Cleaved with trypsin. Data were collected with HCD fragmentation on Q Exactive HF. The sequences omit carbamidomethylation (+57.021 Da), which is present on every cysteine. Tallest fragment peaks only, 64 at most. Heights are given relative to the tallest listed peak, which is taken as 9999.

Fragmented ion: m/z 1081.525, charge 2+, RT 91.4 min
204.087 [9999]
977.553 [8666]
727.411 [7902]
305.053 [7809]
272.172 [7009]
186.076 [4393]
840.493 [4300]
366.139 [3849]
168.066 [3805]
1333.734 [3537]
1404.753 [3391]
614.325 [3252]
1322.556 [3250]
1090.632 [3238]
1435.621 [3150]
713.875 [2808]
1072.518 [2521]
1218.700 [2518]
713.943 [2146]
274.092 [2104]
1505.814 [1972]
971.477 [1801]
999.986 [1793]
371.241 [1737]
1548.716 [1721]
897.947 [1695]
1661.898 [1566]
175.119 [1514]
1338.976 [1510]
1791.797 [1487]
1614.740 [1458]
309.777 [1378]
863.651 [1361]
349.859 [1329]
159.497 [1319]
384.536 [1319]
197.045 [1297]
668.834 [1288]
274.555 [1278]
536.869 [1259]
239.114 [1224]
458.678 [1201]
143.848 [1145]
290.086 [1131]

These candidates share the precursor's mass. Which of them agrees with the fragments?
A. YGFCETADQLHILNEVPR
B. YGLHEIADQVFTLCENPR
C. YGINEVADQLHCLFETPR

Candidate A, YGFCETADQLHILNEVPR. The counts of b and y ions that match are 19 for A, 4 for B and 4 for C.

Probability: 0.99
Ion assignments: y1 (175.119), y2 (272.172), y3 (371.241), y5 (614.325), y6 (727.411), y7 (840.493), y15 2+ (897.947), y16 2+ (971.477), y8 (977.553), y17 2+ (999.986), parent-H2O 2+ (1072.518), y9 (1090.632), y10 (1218.700), b11 (1322.556), y11 (1333.734), y12 (1404.753), b12 (1435.621), y13 (1505.814), b13 (1548.716), b15 (1791.797)